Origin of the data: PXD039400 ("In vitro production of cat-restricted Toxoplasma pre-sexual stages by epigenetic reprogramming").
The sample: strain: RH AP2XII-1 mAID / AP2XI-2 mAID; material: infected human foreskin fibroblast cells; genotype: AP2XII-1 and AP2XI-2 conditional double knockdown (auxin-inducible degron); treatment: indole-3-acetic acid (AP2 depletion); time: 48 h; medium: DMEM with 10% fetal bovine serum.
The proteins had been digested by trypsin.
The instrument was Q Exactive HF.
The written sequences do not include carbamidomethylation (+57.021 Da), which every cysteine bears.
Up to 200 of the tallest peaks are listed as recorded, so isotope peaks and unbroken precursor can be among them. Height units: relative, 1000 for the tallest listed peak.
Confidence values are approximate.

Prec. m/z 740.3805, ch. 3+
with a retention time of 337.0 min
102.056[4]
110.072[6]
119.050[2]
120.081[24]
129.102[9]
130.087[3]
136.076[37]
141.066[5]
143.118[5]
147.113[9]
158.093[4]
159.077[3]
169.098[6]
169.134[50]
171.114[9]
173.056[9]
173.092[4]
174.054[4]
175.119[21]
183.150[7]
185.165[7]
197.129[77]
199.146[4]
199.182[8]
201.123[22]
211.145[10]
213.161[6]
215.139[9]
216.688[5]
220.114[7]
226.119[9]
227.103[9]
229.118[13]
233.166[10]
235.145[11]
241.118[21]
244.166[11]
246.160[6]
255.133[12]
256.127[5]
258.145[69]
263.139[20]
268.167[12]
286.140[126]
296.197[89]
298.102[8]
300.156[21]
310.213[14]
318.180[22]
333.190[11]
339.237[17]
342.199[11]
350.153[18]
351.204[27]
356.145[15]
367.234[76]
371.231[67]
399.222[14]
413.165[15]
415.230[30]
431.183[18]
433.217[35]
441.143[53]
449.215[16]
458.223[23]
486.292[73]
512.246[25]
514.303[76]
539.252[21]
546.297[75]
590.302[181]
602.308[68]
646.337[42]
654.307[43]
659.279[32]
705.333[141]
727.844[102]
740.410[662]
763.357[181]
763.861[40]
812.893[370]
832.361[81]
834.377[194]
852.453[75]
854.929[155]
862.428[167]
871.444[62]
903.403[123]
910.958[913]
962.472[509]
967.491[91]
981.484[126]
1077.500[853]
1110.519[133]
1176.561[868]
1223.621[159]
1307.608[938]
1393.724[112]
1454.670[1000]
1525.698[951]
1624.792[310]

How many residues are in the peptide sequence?
The peptide has 20 residues.

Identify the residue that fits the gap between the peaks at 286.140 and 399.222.
Taking the difference yields 113.082, in agreement with leucine or isoleucine (L/I), residue mass 113.084.

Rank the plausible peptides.
N[+0.9840]GILPVVAFMVDKEDAWSAR
Chance of being right: 90%

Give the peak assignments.
102.056: immonium E
120.081: immonium F
141.066: int(SA-H2O)
143.118: int(GI-CO)
158.093: y1-NH3
159.077: int(SA)
169.134: int(PV-CO)
171.114: int(GI)
173.056: b2
175.119: y1
183.150: int(LP-CO)
197.129: int(PV)
199.146: int(VV)
211.145: int(LP)
246.160: y2
258.145: a3
286.140: b3
296.197: int(PVV)
310.213: int(LPV)
318.180: int(VAF)
333.190: y3
350.153: int(AFM)
367.234: int(PVVA)
371.231: a4
399.222: b4
514.303: int(PVVAF)
539.252: y9(2+)
590.302: y5
654.307: y11(2+)
705.333: y6
727.844: y12(2+)
763.357: y13(2+)
763.861: y13(2+) iso1
812.893: y14(2+)
834.377: y7
862.428: y15(2+)
910.958: y16(2+)
962.472: y8
967.491: y17(2+)
1077.500: y9
1176.561: y10
1307.608: y11
1454.670: y12
1525.698: y13
1624.792: y14

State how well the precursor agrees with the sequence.
Against the calculated m/z of 740.3770, the error is +4.7 ppm.